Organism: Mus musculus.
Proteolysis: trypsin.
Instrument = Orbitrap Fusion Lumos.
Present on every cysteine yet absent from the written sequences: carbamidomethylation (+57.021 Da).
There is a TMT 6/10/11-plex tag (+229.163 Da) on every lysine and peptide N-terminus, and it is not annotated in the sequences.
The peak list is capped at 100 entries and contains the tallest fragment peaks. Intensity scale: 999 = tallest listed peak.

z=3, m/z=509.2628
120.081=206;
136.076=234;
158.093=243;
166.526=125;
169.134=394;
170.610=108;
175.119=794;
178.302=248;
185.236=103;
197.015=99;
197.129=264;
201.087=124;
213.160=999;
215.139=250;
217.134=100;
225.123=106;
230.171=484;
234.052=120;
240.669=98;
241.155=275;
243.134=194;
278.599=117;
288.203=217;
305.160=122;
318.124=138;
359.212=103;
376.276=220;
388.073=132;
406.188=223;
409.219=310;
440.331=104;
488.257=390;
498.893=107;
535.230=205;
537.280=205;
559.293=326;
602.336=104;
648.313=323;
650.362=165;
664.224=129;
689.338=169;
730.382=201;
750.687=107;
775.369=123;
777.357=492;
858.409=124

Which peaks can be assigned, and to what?
175.12 y1 +R; 409.22 y3 +SF; 537.28 y4 +Q; 650.36 y5 +L; 359.21 b1 +E; 488.26 b2 +E; 559.29 b3 +A; 775.37 b5 +ES; 158.09 y1-NH3; 305.16 y2-NH3; 858.41 b6-H2O; 120.08 imm(F); 230.17 cleaved tag

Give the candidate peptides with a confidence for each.
EEAESTLQSFR, near certain

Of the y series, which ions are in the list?
y1, y3, y4 and y5.

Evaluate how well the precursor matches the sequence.
+2.8 ppm, based on a calculated m/z of 509.2614.

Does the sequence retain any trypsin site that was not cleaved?
No.